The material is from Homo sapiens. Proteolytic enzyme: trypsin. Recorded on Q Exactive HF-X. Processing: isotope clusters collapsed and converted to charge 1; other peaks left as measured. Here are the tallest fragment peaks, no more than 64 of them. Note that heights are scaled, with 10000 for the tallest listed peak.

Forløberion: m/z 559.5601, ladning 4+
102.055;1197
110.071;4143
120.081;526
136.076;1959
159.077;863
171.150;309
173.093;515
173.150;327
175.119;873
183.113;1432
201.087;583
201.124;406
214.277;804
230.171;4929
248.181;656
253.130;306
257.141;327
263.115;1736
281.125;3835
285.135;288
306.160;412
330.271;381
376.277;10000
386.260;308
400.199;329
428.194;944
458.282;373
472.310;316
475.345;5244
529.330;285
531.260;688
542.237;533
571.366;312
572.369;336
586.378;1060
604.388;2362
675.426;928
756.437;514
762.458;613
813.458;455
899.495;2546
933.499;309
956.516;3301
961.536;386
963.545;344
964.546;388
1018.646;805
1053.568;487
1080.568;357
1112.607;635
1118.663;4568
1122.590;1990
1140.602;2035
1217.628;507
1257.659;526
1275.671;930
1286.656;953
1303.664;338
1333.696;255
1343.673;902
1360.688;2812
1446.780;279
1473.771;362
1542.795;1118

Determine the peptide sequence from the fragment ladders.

Charge 4+ and m/z 559.5601 put the neutral mass of the precursor at 2234.211 Da.

From a start of water plus a proton (19.018), the y ions read from the C-terminal end:
y1 376.277: +357.259 = K(+229.16)
y2 475.345: +99.068 = V
y3 604.388: +129.043 = E
y4 675.426: +71.038 = A
y5 762.458: +87.032 = S
Remaining mass between the last y ion and MH+: 1472.76 = a gap (residues unknown)

b ions read from the N-terminal end; the starting point is a proton (1.007):
b(n) 281.125: +280.118 = a gap (residues unknown)
b(n) 428.194: +147.069 = F
b(n) 542.237: +114.043 = N
b(n) 899.495: +357.258 = K(+229.16)
b(n) 956.516: +57.021 = G
b(n) 1053.568: +97.052 = P
b(n) 1140.602: +87.034 = S
b(n) 1303.664: +163.062 = Y
b(n) 1360.688: +57.024 = G
b(n) 1473.771: +113.083 = L/I

From these steps alone: <gap 280.118>FNK(+229.16)GPSYGLSAEVK(+229.16). L is written for L/I.

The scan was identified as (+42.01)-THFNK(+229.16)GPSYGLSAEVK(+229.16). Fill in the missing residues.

280.118 Da is (+42.01)-TH, whose residues add up to 280.117.
Total: 2234.210 Da calculated, 2234.211 Da from the precursor.

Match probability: 0.99
Peak assignments: {"102.055": "imm(E)", "110.071": "imm(H)", "120.081": "imm(F)", "136.076": "imm(Y)", "159.077": "int SA", "173.093": "int AE-CO", "183.113": "int LS-H2O", "201.087": "int AE", "201.124": "int LS", "230.171": "intact tag", "253.130": "a2", "257.141": "int HF-CO", "263.115": "b2-H2O", "281.125": "b2", "285.135": "int HF", "376.277": "y1", "400.199": "a3", "428.194": "b3", "472.310": "int NK(+229.16)", "475.345": "y2", "529.330": "int NK(+229.16)G", "542.237": "b4", "586.378": "y3-H2O", "604.388": "y3", "675.426": "y4", "756.437": "int HFNK(+229.16)", "762.458": "y5", "899.495": "b5", "956.516": "b6", "1053.568": "b7", "1112.607": "a8", "1122.590": "b8-H2O", "1140.602": "b8", "1275.671": "a9", "1303.664": "b9", "1343.673": "b10-NH3", "1360.688": "b10", "1473.771": "b11", "1542.795": "b12-H2O"}